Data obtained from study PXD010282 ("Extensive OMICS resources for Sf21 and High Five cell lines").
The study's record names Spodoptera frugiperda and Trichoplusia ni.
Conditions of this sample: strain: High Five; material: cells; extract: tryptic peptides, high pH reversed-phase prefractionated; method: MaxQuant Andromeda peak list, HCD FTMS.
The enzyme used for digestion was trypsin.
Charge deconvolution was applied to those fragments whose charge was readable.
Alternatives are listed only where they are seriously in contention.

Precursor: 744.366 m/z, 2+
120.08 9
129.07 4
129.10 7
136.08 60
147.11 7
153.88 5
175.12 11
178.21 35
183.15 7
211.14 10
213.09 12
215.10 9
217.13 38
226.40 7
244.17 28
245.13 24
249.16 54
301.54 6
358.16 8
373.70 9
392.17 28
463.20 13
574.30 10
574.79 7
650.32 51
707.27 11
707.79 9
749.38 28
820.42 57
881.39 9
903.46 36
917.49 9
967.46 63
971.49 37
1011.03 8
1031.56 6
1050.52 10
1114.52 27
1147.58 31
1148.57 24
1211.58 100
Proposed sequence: YLPFM(+15.99)AVGFDSPK
Conf.: 99%
Other possibilities: none
Elemental formula: C71H102N14O19S
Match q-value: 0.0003
Observed mass: 1486.717 Da
Peak assignments:
ion	m/z
F immonium	120.08
y1-18	129.10
Y immonium	136.08
y1	147.11
LP-28 internal	183.15
LP internal	211.14
PF-28 internal	217.13
y2	244.17
PF internal	245.13
a2	249.16
PFM(+15.99) internal	392.17
PFM(+15.99)A internal	463.20
y6	650.32
y7	749.38
y8	820.42
y9-64	903.46
y9	967.46
y10-64	1050.52
y10	1114.52
y11-64	1147.58
y11	1211.58